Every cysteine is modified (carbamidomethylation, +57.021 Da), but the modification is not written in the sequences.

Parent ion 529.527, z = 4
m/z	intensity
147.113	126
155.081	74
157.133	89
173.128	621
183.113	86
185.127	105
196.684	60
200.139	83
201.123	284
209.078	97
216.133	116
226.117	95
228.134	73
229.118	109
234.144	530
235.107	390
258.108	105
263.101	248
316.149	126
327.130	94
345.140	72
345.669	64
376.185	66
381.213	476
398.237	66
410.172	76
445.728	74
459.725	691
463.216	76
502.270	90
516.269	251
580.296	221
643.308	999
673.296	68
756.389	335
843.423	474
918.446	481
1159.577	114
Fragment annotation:
y1: 147.113
y2: 234.144
y3: 381.213
y5: 643.308
y6: 756.389
y7: 843.423
b2: 229.118
b8: 918.446
b8^2+: 459.725
b9^2+: 516.269
b11: 1159.577
b11^2+: 580.296
y2-H2O: 216.133
a2: 201.123
int IA-CO: 157.133
int IA: 185.127
int LN-CO: 200.139
int LN: 228.134
int FS: 235.107
int DF: 263.101
int SLD: 316.149
int LDF: 376.185
int DFF: 410.172
int SLDF: 463.216
Sequence: LDHTHSLNIAGLSLDFFSK
P(correct): 0.99
Also possible: nothing close
Share of listed intensity explained: 80%; Bond coverage: 10 of 18; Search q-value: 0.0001; Precursor neutral mass: 2114.079 Da; Residues whose order the peaks leave open: L1-D2, H3-N8, A10-G11, D15-F16

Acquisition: The digesting enzyme was trypsin. Data acquired on Q Exactive Plus.